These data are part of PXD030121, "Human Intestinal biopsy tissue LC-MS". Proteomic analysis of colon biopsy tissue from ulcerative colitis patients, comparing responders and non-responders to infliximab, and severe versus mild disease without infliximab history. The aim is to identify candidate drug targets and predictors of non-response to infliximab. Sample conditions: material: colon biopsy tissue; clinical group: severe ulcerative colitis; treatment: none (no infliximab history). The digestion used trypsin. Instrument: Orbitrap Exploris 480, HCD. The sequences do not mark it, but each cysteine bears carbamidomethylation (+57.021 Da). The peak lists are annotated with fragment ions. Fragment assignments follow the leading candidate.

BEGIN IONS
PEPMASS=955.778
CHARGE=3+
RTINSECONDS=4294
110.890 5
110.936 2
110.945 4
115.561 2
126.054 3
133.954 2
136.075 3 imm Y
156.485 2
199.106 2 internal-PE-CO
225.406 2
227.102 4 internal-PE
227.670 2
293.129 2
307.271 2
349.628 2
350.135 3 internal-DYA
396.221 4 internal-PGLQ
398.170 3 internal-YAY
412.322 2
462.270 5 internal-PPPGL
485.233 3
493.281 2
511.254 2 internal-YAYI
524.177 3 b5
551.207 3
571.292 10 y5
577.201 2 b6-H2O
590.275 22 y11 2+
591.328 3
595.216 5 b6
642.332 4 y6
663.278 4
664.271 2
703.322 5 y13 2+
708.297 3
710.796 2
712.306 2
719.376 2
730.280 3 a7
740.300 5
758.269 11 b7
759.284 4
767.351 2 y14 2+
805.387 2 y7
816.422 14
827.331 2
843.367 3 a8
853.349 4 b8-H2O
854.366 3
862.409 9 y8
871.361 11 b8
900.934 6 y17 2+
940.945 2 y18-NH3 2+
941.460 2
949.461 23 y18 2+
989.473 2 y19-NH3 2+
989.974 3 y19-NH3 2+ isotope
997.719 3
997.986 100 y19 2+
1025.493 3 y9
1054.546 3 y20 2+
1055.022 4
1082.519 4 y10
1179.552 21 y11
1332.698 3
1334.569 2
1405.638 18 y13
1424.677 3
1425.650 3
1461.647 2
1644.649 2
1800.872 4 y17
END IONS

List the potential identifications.
GGMDYAYIPPPGLQPEPGYGYAPNQGR
How sure: confident, 99%

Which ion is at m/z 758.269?
Assignment for m/z 758.269: b7, i.e. the first 7 residues (GGMDYAY), charge 1+.

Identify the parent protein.
Lipoma-preferred partner (LPP, Q93052), residues 269 to 295.

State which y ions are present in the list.
y5, y6, y7, y8, y9, y10, y11, y13, y14, y17, y18, y19 and y20.

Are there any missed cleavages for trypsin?
No missed cleavages.